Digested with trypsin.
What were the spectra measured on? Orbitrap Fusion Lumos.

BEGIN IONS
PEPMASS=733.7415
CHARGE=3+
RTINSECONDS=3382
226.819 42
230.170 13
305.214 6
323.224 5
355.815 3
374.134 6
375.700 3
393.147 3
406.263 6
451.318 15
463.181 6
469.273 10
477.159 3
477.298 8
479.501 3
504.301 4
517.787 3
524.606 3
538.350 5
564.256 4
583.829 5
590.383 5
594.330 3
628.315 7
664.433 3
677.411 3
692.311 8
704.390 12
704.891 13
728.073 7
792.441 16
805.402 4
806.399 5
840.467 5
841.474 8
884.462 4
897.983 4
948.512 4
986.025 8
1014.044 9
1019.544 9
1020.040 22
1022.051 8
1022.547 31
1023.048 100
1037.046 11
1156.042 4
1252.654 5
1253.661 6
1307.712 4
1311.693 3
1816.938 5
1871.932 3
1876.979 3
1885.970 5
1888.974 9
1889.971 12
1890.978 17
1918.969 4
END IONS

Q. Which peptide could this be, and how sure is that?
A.
1. (+304.21)-TAISDLEVENRESK(+304.21): 99%

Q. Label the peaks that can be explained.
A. [(451.318, "y1 +K(+304.21)"), (538.350, "y2 +S"), (469.273, "y5++ +NRE"), (704.390, "y9++"), (406.263, "b1 +(+304.21)-T"), (477.298, "b2 +A"), (590.383, "b3 +I"), (677.411, "b4 +S"), (792.441, "b5 +D"), (305.214, "intact tag"), (704.891, "y9++ isotope")]

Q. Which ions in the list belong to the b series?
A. b1, b2, b3, b4 and b5.

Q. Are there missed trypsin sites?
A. Missed after R11; count 1.

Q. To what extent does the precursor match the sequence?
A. Calculation gives m/z 733.7419, hence an error of -0.6 ppm.